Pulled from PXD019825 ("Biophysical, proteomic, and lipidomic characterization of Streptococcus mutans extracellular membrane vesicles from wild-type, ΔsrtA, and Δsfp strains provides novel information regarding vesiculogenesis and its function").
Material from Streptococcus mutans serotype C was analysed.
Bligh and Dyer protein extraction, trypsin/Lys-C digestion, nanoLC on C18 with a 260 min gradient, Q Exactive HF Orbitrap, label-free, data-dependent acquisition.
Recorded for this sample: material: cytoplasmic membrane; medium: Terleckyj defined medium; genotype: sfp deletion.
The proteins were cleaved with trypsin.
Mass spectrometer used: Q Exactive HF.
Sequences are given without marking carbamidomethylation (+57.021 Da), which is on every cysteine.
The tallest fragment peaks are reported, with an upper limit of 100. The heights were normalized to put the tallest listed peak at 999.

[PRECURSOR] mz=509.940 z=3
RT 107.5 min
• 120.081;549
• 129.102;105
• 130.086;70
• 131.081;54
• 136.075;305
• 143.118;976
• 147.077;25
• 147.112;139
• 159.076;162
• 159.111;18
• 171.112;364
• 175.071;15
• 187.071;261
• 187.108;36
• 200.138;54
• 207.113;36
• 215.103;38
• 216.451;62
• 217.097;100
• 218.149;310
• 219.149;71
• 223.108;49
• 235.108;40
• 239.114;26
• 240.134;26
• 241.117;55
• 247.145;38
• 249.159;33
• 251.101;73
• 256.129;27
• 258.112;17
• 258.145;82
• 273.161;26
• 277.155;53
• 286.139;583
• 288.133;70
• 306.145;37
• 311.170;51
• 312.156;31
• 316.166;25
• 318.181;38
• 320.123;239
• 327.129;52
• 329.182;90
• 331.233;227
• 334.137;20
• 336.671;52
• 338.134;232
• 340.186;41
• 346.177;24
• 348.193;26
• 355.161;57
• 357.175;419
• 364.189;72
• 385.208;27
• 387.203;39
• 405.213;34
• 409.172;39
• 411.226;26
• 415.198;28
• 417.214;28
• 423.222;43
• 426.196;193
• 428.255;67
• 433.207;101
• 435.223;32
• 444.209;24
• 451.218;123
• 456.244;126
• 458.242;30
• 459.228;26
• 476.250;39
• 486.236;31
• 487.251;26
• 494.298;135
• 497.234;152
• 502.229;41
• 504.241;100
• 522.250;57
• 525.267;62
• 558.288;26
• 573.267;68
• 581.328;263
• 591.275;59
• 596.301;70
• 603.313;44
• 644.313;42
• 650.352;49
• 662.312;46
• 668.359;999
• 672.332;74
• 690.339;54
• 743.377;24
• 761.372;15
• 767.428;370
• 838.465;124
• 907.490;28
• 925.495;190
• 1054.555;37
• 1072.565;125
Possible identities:
#1 AVDAVFSAVSSYLAK, probability 99%
Modified residues: none
Molecular formula: C70H110N16O22
Calculated monoisotopic mass: 1526.7981 Da
Backbone bonds with an ion: 13 of 14
Protein match: DNA-binding protein HU (hup, Q9XB21)
Protein positions: 25-39
Taxon: Streptococcus mutans
Cleavage: one end was not made by the enzyme
Interpreted peaks: 668.36 y6 | 143.12 a2 | 286.14 b3 | 120.08 Imm-F | 357.18 b4 | 767.43 y7 | 171.11 b2 | 218.15 y2 | 136.08 Imm-Y | 581.33 y5 | 187.07 internal DA | 320.12 internal SSY-18 | 338.13 internal SSY | 331.23 y3 | 925.50 y9 | 159.08 internal SA | 147.11 y1 | 494.30 y4 | 456.24 b5 | 1072.57 y10 | 838.47 y8 | 451.22 internal SSYL | 129.10 y1-18 | 433.21 internal DAVF | 217.10 internal FS-18 | 329.18 a4 | 258.15 a3 | 672.33 b7-18 | 251.10 internal SY | 219.15 internal VF-28 | 288.13 internal FSA-18 | 130.09 y1-17 | 690.34 b7 | 200.14 y2-18 | 131.08 internal SA-28 | 277.16 internal YL | 223.11 internal SY-28 | 650.35 y6-18 | 603.31 b6 | 235.11 internal FS | 247.15 internal VF | 318.18 internal AVF | 215.10 internal VD | 306.15 internal FSA | 1054.56 y10-18 | 187.11 internal VS | 207.11 internal FS-28 | 405.21 internal AVFS | 249.16 internal YL-28 | 435.22 internal SYLA | 907.49 y9-18 | 385.21 internal VDAV | 411.23 y8-17^2+ | 348.19 internal YLA | 147.08 internal SS-28 | 743.38 b8-18 | 159.11 internal VS-28 | 175.07 internal SS